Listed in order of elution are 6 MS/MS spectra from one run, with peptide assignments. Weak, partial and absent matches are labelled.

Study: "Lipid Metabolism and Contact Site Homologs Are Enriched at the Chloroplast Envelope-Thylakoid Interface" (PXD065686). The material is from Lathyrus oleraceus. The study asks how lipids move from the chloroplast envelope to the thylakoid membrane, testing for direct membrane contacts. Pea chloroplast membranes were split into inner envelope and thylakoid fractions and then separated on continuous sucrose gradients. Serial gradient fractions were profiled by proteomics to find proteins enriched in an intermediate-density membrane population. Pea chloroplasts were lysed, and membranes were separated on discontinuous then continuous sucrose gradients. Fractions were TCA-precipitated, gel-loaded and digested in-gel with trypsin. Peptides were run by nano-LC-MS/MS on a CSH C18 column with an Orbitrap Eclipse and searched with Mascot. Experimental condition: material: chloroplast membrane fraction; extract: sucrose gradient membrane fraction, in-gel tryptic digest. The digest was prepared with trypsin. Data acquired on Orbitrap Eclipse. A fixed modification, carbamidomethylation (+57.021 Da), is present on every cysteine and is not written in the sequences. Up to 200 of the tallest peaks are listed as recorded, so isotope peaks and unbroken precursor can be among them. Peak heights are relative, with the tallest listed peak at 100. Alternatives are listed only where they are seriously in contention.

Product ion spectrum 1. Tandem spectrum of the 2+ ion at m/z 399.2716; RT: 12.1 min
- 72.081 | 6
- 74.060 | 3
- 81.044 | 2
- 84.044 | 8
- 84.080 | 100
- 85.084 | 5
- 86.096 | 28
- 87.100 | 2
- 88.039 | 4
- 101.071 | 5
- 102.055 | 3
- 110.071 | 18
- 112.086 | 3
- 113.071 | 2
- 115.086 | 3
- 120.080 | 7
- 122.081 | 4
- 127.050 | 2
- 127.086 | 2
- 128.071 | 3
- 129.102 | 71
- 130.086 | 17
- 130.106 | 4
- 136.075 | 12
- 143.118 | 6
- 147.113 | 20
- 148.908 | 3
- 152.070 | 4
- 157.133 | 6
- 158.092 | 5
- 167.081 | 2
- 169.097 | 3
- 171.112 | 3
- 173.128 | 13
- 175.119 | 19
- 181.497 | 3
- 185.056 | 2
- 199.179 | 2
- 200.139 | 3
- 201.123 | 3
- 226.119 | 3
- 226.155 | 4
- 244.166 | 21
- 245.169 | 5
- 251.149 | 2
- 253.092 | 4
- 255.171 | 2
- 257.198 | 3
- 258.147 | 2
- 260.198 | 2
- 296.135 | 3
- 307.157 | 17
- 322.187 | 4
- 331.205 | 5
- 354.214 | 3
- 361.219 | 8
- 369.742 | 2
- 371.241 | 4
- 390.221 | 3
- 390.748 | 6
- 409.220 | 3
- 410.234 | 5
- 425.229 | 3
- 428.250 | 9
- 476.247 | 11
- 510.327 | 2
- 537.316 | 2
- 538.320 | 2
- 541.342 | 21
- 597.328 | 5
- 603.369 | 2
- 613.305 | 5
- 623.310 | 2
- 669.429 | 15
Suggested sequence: KKGIPVR [0.30] / something else [0.70]
Interpreted peaks: 72.081 V immonium; 84.080 K-NH3 immonium; 85.084 K-NH3 immonium isotope; 86.096 L/I immonium; 87.100 L/I immonium isotope; 112.086 R-NH3 immonium; 158.092 y1-NH3; 175.119 y1; 257.198 b2; 354.214 y3-NH3; 371.241 y3; 541.342 y5; 669.429 y6

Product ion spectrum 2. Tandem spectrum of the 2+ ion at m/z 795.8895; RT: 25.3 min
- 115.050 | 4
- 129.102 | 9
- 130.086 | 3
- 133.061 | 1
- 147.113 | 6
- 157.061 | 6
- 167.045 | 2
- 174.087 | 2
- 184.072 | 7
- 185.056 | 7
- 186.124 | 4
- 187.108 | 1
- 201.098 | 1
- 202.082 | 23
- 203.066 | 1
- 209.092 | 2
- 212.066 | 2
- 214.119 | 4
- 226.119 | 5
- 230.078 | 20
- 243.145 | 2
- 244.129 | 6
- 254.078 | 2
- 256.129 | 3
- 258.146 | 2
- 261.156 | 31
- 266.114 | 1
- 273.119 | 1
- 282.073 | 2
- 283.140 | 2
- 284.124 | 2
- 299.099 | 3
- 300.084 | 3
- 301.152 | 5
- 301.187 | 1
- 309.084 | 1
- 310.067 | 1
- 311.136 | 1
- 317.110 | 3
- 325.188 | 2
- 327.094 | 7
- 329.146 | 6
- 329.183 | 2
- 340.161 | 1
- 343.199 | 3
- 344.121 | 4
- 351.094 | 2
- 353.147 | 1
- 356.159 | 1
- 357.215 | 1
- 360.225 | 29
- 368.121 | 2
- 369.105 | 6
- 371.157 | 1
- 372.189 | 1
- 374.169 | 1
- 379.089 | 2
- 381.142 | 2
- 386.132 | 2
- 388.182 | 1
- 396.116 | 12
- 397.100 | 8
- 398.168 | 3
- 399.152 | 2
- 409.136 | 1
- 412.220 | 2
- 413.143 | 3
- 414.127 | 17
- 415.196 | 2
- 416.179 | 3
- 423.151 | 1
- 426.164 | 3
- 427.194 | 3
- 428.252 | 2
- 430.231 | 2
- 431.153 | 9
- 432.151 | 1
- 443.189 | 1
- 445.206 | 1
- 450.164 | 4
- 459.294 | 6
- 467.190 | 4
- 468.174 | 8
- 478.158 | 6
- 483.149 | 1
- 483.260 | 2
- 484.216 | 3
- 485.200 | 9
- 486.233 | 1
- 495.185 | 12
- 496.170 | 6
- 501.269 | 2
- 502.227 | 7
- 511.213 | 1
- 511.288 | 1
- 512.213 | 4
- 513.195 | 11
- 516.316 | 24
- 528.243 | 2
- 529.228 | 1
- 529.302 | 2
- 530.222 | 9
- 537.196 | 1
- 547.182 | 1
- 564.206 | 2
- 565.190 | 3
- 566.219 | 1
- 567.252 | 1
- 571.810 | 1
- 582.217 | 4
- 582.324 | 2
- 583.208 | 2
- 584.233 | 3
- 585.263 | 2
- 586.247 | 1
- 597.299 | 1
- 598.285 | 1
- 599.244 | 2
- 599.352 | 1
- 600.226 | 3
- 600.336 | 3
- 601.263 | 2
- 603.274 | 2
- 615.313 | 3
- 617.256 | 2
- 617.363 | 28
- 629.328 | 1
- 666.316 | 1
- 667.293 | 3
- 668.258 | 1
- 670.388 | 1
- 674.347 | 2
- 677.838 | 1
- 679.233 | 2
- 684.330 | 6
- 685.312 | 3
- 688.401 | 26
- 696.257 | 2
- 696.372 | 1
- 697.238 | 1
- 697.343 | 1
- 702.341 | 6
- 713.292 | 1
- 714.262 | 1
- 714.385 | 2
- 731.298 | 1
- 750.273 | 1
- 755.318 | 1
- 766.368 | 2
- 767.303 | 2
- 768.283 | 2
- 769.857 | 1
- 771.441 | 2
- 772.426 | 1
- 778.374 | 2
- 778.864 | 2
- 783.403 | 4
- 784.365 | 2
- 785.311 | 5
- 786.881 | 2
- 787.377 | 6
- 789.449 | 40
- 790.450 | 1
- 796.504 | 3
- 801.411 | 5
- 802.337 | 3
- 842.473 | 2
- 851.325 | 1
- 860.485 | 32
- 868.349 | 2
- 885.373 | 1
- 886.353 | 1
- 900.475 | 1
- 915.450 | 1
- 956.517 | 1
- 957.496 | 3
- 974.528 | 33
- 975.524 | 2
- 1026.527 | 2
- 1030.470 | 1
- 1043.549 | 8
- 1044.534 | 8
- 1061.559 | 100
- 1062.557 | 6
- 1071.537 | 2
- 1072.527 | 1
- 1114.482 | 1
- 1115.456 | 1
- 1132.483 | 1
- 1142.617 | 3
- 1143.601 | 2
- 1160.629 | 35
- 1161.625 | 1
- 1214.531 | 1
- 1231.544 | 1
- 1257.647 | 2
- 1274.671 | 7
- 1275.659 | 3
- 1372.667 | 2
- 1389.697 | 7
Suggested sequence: none found

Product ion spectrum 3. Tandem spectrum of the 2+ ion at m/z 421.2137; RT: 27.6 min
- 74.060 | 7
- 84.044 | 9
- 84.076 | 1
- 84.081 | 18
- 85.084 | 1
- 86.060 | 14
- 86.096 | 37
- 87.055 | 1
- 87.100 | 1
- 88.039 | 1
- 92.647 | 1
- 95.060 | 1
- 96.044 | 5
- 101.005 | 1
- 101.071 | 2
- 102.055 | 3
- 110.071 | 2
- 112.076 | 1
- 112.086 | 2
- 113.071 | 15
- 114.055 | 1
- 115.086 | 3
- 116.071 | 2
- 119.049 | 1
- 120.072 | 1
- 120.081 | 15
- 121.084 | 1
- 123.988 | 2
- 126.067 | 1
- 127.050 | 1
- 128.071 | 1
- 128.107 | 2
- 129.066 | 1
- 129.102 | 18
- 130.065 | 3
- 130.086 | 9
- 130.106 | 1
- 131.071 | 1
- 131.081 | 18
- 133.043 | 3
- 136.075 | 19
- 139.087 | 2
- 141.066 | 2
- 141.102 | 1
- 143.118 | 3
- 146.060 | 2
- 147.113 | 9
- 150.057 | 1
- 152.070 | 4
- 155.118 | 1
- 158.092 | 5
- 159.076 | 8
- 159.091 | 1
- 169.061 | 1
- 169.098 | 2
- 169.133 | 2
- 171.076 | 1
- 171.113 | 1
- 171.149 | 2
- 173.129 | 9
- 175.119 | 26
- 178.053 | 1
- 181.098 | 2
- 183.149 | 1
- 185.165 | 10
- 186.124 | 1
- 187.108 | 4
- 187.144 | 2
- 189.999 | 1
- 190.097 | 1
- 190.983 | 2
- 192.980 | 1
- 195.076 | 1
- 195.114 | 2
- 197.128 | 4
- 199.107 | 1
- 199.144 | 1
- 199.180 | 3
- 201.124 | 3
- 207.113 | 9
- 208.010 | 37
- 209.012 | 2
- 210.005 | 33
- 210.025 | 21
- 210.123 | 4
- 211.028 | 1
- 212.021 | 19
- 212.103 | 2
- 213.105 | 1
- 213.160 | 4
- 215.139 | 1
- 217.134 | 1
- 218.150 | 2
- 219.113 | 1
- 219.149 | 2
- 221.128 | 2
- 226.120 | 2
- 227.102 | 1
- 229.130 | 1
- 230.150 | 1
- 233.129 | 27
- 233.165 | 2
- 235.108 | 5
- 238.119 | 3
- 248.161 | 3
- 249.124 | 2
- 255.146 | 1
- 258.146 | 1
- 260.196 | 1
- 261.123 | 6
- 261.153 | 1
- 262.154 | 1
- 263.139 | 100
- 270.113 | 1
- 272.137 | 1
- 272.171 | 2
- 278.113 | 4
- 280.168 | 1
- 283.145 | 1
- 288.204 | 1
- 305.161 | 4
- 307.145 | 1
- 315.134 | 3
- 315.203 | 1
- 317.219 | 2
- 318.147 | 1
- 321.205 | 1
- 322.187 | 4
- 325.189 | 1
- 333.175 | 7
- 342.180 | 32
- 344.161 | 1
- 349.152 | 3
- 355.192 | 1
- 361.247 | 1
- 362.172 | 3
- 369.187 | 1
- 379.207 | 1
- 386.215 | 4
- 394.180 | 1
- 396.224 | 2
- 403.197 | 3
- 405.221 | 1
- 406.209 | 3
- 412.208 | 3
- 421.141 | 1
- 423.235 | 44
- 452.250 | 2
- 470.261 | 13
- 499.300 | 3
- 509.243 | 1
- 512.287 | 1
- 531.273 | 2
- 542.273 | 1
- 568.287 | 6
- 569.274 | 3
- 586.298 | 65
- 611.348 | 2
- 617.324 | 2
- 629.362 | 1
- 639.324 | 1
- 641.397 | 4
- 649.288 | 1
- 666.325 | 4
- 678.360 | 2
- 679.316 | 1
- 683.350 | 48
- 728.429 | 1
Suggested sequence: GTPYTFR [0.90]
Chemical formula: C39H56N10O11; Monoisotopic mass: 840.4130 Da; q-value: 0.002
Interpreted peaks: 74.060 T immonium; 112.086 R-NH3 immonium; 120.081 F immonium; 121.084 F immonium isotope; 131.081 a2; 136.075 Y immonium; 141.066 b2-H2O; 158.092 y1-NH3; 159.076 b2; 175.119 y1; 238.119 b3-H2O; 305.161 y2-NH3; 322.187 y2; 333.175 y5-H2O 2+; 342.180 y5 2+; 344.161 TPY-H2O internal; 362.172 TPY internal; 405.221 y3-H2O; 406.209 y3-NH3; 412.208 precursor-H2O 2+; 423.235 y3; 509.243 PYTF internal; 568.287 y4-H2O; 569.274 y4-NH3; 586.298 y4; 666.325 y5-NH3; 683.350 y5

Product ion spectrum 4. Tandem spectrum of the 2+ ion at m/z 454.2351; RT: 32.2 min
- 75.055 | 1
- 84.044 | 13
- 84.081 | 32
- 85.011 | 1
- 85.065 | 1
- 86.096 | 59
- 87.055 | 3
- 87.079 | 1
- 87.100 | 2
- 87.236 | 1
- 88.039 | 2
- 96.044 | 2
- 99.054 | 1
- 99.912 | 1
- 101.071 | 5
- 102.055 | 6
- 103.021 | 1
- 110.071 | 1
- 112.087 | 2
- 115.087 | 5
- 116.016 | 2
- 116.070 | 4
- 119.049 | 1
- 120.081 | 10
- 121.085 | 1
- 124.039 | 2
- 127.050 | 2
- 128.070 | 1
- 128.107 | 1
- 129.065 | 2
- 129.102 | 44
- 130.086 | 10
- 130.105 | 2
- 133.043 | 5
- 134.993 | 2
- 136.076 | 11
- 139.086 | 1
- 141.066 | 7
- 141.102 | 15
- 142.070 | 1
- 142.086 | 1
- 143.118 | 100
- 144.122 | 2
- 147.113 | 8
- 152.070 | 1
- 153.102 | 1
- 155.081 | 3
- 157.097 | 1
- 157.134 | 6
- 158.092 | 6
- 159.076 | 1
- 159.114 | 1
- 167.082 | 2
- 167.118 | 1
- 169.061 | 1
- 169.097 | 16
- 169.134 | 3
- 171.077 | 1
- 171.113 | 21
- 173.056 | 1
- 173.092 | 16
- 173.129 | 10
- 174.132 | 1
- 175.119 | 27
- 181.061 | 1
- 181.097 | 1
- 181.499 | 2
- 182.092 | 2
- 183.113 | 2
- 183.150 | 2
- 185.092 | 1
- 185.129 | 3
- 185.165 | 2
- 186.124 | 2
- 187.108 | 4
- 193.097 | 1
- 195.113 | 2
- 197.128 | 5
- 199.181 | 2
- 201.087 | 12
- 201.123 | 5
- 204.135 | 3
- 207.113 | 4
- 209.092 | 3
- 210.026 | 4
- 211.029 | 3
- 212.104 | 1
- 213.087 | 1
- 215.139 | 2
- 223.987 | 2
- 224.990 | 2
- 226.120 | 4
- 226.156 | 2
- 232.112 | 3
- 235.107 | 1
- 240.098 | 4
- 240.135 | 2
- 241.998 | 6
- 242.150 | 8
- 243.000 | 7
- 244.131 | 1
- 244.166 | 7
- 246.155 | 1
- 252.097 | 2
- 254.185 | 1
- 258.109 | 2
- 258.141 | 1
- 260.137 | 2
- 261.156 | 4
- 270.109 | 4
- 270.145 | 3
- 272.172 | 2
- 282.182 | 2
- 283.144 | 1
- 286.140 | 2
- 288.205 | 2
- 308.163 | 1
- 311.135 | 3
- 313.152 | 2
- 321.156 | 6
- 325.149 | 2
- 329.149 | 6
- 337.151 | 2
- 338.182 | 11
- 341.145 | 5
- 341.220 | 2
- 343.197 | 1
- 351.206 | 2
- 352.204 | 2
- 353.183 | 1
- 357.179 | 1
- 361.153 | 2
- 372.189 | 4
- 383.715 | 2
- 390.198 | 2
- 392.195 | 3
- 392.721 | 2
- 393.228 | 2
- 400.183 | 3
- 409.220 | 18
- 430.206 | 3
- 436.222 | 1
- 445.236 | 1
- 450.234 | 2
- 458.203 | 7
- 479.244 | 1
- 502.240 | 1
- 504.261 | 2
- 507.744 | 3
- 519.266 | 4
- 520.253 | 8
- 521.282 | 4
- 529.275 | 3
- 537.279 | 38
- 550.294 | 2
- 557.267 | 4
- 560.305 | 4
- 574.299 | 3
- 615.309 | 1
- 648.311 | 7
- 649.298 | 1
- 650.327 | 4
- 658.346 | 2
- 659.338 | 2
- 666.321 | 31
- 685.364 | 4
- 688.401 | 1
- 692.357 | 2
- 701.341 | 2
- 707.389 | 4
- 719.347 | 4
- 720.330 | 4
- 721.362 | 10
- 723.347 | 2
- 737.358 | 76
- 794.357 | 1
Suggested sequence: unassigned

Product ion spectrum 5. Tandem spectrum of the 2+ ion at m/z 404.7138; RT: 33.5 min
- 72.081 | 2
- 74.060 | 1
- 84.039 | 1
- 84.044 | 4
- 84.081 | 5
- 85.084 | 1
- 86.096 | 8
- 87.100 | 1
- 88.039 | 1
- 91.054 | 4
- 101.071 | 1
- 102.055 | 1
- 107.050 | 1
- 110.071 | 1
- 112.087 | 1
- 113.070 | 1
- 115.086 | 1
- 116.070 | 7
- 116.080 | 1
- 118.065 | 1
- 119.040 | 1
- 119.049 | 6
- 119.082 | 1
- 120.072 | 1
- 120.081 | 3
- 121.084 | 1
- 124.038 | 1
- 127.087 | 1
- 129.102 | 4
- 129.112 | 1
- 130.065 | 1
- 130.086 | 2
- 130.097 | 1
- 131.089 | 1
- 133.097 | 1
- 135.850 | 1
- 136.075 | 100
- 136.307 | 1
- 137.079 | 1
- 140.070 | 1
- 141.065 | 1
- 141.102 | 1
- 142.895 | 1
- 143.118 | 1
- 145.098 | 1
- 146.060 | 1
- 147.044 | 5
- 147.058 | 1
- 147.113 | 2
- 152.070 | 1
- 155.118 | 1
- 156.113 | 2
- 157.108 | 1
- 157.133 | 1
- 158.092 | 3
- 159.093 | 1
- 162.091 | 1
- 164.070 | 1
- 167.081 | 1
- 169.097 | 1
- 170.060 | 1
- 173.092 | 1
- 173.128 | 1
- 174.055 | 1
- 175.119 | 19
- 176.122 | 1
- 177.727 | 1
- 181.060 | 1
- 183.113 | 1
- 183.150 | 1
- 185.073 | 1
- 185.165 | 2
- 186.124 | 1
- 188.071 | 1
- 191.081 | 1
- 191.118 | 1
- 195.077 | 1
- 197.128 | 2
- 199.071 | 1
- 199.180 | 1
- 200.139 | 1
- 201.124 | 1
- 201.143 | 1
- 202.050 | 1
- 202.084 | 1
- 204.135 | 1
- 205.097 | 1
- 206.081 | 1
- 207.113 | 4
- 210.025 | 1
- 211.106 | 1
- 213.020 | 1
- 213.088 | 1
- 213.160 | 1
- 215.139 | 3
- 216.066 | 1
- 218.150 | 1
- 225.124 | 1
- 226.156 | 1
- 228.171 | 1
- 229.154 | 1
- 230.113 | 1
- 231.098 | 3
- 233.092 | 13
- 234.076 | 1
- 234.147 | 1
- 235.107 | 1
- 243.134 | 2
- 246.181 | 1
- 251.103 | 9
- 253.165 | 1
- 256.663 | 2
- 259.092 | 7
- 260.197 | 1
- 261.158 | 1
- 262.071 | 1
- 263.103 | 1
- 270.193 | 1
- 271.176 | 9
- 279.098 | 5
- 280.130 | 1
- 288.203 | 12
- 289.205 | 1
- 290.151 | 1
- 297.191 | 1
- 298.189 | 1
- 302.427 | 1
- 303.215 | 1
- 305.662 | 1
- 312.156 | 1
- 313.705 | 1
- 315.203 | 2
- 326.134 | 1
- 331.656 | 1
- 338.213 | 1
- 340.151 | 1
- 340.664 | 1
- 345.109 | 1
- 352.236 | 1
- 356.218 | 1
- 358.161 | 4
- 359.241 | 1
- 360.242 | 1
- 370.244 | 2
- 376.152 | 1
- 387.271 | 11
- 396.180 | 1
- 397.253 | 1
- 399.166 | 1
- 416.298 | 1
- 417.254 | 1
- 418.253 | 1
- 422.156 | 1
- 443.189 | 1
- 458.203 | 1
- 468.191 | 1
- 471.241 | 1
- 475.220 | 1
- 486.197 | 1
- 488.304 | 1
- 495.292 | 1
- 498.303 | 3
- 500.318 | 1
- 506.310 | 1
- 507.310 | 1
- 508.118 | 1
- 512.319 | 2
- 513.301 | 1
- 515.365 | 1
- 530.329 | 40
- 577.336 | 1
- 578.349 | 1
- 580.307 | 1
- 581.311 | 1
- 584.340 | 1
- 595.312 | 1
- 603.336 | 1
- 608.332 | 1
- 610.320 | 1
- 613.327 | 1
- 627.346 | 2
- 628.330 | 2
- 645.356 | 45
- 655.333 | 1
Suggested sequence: none found

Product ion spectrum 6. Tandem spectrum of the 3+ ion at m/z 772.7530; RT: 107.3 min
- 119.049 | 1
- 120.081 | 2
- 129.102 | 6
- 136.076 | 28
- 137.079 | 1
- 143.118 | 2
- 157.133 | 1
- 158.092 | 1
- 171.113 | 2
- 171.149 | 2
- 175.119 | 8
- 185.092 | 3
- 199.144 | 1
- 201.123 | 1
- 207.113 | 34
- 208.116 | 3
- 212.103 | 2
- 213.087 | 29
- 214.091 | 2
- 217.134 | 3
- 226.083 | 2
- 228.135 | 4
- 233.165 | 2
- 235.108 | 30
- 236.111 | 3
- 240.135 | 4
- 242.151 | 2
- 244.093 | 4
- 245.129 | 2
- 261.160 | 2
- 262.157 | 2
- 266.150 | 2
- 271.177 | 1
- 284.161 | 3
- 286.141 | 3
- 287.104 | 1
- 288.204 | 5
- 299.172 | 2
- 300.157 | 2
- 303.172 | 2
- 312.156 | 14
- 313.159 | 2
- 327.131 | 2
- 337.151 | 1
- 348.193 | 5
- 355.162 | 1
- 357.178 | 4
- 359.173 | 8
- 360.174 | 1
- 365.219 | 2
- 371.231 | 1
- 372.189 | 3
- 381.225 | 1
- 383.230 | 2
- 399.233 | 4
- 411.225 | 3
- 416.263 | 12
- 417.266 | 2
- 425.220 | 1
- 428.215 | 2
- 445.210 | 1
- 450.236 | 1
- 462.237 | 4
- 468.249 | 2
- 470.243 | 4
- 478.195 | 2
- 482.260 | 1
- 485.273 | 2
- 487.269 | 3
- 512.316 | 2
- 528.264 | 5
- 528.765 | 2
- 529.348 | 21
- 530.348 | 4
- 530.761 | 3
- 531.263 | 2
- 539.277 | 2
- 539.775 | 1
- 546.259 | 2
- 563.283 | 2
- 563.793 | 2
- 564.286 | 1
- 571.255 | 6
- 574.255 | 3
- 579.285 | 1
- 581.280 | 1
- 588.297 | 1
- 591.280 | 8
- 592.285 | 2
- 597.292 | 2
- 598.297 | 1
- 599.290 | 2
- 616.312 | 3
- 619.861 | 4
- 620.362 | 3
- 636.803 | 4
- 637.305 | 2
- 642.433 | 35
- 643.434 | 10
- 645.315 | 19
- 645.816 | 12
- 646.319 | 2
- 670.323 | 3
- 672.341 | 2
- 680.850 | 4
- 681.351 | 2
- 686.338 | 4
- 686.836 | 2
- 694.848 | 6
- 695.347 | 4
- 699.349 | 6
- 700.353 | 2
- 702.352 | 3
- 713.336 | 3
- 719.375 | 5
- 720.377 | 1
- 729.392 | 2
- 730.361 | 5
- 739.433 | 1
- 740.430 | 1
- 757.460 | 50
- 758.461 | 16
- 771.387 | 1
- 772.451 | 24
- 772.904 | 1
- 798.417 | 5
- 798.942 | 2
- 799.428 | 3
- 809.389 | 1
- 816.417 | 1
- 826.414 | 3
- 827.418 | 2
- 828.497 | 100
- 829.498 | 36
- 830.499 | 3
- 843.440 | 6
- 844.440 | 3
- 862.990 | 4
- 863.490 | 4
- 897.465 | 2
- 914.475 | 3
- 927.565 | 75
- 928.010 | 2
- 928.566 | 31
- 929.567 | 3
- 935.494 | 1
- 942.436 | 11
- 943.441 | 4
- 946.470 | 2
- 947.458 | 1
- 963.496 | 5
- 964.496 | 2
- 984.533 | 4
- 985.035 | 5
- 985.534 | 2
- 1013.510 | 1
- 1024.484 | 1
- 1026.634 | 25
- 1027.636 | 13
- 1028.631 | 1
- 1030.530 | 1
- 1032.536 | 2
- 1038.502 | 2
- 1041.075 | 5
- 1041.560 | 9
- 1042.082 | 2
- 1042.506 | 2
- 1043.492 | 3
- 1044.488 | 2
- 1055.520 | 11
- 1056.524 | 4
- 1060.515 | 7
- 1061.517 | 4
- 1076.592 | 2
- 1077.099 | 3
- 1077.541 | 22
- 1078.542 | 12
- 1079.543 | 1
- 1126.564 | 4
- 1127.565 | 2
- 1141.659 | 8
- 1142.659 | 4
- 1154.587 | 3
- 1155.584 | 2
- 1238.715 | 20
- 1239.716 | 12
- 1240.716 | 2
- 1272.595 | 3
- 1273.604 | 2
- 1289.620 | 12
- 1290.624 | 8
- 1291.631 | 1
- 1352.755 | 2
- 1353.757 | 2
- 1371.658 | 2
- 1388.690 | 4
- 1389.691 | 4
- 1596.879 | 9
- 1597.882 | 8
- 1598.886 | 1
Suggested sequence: unidentified
Seems to contain ions of: YALNEKPFNPDVVADLIQLR, charge 3, m/z 772.42; its peaks: 175.119 y1; 235.108 b2; 288.204 y2; 348.193 b3; 416.263 y3; 462.237 b4; 529.348 y4; 591.280 b5; 642.433 y5; 719.375 b6; 757.460 y6; 828.497 y7; 927.565 y8; 963.496 b8; 1026.634 y9; 1077.541 b9; 1141.659 y10; 1238.715 y11; 1289.620 b11; 1352.755 y12; 1388.690 b12; 1596.879 y14